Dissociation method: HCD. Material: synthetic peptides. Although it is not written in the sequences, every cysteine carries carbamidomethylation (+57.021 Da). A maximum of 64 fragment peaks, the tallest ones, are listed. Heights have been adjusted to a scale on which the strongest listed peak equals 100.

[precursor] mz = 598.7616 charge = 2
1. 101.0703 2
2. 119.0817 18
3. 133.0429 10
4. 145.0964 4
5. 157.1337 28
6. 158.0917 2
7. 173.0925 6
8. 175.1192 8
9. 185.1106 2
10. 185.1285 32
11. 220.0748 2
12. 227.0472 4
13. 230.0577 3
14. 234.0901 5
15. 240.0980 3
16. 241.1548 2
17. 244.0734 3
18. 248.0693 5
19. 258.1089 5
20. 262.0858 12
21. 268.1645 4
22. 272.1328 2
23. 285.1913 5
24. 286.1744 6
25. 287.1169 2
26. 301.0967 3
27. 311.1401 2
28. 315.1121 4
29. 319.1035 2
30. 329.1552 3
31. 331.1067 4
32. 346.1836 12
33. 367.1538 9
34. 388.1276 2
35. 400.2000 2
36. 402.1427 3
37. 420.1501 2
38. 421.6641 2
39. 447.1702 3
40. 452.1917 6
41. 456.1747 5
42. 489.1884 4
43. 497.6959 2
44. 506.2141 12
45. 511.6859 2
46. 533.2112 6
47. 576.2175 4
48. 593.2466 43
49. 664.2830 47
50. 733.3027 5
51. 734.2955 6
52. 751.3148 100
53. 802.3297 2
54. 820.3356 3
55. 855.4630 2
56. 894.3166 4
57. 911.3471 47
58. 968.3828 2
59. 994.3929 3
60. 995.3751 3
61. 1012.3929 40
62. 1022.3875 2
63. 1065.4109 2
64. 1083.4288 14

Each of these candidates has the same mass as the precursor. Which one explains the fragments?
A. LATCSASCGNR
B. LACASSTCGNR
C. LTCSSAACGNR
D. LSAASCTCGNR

Answer: A
Matched fragment ions of the b and y series: 12 for A, 7 for B, 5 for C and 5 for D.

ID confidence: 99%
Matched peaks:
y7: 751.31
y6: 664.28
y8: 911.35
y5: 593.25
y9: 1012.39
b2: 185.13
a2: 157.13
y10: 1083.43
internal TC: 262.09
y3: 346.18
y4: 506.21
C(cam) immonium: 133.04
y7-H2O(2+): 367.15
y1: 175.12
y10-H2O(2+): 533.21
internal AT: 173.09
b3: 286.17
y7-NH3: 734.30
y7-H2O: 733.30
y8(2+): 456.17
internal TC-CO: 234.09
internal CS: 248.07
internal AT-CO: 145.10
y4-NH3: 489.19
y5-NH3: 576.22
y8-NH3: 894.32
b3-H2O: 268.16
y9-NH3: 995.38
internal TC-H2O: 244.07
y3-NH3: 329.16
y8-H2O(2+): 447.17
internal CS-H2O: 230.06
y1-NH3: 158.09
internal CS-CO: 220.07
y9-H2O(2+): 497.70
y2-NH3: 272.13
y10-H2O: 1065.41